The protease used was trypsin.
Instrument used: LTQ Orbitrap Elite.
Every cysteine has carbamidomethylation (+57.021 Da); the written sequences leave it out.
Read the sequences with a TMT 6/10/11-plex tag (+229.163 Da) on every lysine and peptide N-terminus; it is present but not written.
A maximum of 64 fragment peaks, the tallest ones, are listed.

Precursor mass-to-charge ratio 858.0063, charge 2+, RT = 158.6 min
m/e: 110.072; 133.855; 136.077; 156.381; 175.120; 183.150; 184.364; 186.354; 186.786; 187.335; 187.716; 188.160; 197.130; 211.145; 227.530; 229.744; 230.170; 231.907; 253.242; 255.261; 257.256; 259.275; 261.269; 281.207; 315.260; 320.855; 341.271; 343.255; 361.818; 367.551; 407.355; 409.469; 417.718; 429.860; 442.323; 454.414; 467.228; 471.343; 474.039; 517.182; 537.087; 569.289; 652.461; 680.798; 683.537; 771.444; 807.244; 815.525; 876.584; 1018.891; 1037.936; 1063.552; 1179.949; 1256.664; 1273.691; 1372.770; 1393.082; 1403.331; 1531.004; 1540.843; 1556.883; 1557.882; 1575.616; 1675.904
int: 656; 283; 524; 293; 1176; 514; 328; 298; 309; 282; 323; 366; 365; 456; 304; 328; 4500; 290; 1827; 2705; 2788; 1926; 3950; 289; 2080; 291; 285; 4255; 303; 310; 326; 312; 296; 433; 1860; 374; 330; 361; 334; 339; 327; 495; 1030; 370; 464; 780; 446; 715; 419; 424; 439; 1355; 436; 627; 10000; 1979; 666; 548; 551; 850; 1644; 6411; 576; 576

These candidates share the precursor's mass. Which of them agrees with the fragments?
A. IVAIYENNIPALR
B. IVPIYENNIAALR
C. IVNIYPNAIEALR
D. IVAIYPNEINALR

Option B.

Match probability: 99%
Peak labels:
| m/z | ion |
|---|---|
| 136.077 | imm Y |
| 175.120 | y1 |
| 230.170 | cleaved tag |
| 315.260 | a1 |
| 343.255 | b1 |
| 442.323 | b2 |
| 652.461 | b4 |
| 771.444 | y7 |
| 815.525 | b5 |
| 1063.552 | y9 |
| 1256.664 | y11-NH3 |
| 1273.691 | y11 |
| 1372.770 | y12 |